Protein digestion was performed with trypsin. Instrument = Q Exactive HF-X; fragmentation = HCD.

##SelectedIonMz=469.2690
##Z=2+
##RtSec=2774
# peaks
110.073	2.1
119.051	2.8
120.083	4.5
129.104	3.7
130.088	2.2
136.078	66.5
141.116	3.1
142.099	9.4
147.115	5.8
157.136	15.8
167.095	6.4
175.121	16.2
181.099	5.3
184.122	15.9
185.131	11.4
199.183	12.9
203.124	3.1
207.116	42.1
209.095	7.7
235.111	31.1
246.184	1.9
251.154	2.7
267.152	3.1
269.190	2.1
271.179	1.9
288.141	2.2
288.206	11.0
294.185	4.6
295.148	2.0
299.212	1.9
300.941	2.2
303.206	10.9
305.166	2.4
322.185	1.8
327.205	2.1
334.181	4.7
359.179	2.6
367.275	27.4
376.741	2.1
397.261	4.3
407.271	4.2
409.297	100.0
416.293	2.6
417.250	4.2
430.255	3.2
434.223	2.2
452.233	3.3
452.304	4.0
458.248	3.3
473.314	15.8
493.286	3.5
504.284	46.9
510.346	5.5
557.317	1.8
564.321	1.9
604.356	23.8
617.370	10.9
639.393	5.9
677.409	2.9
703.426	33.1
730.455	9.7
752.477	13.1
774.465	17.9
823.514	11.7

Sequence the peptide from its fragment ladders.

Neutral mass 936.523 Da (precursor m/z 469.2690, 2+).

y series read C-terminus first; origin at water plus a proton (19.018):
y1 147.115: +128.097 = K
y2 246.184: +99.069 = V
y3 303.206: +57.022 = G
y4 416.293: +113.087 = L/I
y5 473.314: +57.021 = G
y6 604.356: +131.042 = M
y7 703.426: +99.070 = V
y8 774.465: +71.039 = A
The whole peptide (MH+) lies 163.07 above the last y ion, matching Y

b series from the N-terminal end, starting value H+ (1.007):
b2 235.111: +234.104 = maybe A + Y, or F + S, or H + P; order not shown
b3 334.181: +99.070 = V

Record: peptide YAVMGIGVK, matched; mass 936.510 Da, calculated. Note that the steps do not separate L from I.

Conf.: 99%
Assignments: y1-H2O at 129.104; y1-NH3 at 130.088; imm Y at 136.078; y1 at 147.115; a2 at 207.116; b2 at 235.111; y2 at 246.184; internal VMG at 288.141; y3 at 303.206; internal GIGV at 327.205; b3 at 334.181; internal AVMG at 359.179; y4 at 416.293; y5 at 473.314; y6 at 604.356; y7 at 703.426; y8 at 774.465
Likely interfering peptide: IALELHLK (2+), giving b2 at 185.131; y3 at 397.261; y4 at 510.346; y5 at 639.393; b6 at 677.409; y6 at 752.477; y7 at 823.514